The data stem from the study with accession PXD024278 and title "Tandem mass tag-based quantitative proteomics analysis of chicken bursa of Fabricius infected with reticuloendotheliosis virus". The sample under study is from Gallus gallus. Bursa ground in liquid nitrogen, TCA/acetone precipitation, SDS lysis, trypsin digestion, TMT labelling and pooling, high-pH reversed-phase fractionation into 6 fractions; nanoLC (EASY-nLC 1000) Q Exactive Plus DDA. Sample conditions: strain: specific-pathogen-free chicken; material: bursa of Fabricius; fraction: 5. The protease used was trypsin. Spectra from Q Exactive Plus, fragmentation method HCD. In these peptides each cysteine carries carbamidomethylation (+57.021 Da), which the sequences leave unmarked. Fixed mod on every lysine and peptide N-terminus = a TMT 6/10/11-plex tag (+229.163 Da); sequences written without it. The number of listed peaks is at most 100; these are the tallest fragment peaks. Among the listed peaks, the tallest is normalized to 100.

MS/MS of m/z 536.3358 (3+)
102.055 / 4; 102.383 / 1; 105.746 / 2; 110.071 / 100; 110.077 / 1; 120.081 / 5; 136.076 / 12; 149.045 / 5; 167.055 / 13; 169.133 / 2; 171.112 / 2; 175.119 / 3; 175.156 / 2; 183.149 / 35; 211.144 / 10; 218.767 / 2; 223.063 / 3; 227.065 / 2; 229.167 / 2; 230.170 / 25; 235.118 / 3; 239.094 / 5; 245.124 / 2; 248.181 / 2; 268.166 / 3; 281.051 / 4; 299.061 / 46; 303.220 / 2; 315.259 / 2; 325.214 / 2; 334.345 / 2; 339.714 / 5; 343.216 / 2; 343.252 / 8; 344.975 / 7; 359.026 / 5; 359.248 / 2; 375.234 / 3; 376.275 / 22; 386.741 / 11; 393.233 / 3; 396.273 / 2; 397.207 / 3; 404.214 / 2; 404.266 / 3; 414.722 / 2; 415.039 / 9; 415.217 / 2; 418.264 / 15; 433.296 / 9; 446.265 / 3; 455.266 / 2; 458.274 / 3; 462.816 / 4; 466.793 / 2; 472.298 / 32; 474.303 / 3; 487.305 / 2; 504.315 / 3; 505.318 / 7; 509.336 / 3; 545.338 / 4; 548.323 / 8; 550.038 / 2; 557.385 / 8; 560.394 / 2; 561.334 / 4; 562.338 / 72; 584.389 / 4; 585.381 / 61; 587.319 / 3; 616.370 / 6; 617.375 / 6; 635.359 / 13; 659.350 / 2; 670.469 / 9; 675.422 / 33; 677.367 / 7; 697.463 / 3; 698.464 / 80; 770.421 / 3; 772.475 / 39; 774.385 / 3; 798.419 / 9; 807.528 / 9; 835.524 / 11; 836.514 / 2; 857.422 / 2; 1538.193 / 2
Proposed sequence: LELLHPLGEK
Probability correct: 99%
Mods: only the fixed ones
Calculated monoisotopic mass: 1605.9860 Da
Precursor error: -0.3 ppm
Precursor neutral mass: 1605.986 Da
Peak annotations:
110.071 → immonium H
698.464 → b4
562.338 → y3
585.381 → b3
772.475 → y5
183.149 → internal PL-CO
675.422 → y4
472.298 → b2
230.170 → whole tag
376.275 → y1
418.264 → b5 2+
835.524 → b5
386.741 → y5 2+
211.144 → internal PL
807.528 → a5
670.469 → a4
557.385 → a3
343.252 → b1
505.318 → y2
616.370 → b9 2+
102.055 → immonium E
235.118 → internal HP
446.265 → y6-H2O 2+
268.166 → internal PLG
397.207 → internal PLGE
315.259 → a1
487.305 → y2-H2O
171.112 → internal LG
359.248 → y1-NH3
466.793 → b6 2+
455.266 → y6 2+